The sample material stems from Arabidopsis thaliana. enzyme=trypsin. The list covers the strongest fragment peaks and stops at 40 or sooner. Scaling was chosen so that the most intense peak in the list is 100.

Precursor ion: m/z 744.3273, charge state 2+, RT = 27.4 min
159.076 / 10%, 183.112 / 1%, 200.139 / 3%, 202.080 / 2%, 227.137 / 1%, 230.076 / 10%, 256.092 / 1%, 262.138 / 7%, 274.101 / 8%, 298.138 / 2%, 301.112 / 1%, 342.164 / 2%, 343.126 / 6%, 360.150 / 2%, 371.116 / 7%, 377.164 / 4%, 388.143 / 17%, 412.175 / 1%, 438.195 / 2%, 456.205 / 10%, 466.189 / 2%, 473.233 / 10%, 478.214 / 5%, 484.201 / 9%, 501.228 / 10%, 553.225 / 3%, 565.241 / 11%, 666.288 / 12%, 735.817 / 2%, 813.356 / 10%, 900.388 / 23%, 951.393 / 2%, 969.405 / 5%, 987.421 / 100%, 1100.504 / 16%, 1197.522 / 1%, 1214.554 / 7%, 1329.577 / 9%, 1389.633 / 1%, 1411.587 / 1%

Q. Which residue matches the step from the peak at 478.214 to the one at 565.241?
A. Gap 87.027: serine (S), residue mass 87.032.

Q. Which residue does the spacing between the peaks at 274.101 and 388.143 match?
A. The step is 114.042; asparagine (N) has residue mass 114.043 and matches it.

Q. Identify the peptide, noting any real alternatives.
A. SADNISSFTSTDDK
Match confidence: secure, 99%
Could also be: nothing close

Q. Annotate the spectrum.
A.
| m/z | ion |
|---|---|
| 159.076 | b2 |
| 202.080 | int DN-28 |
| 230.076 | int DN |
| 256.092 | b3-18 |
| 262.138 | y2 |
| 274.101 | b3 |
| 301.112 | int ADN |
| 360.150 | a4 |
| 371.116 | b4-17 |
| 377.164 | y3 |
| 388.143 | b4 |
| 473.233 | a5 |
| 478.214 | y4 |
| 484.201 | b5-17 |
| 501.228 | b5 |
| 565.241 | y5 |
| 666.288 | y6 |
| 735.817 | p-17(2+) |
| 813.356 | y7 |
| 900.388 | y8 |
| 969.405 | y9-18 |
| 987.421 | y9 |
| 1100.504 | y10 |
| 1197.522 | y11-17 |
| 1214.554 | y11 |
| 1329.577 | y12 |

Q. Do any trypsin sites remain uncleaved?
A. There are none.

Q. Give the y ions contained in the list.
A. y2, y3, y4, y5, y6, y7, y8, y9, y10, y11 and y12.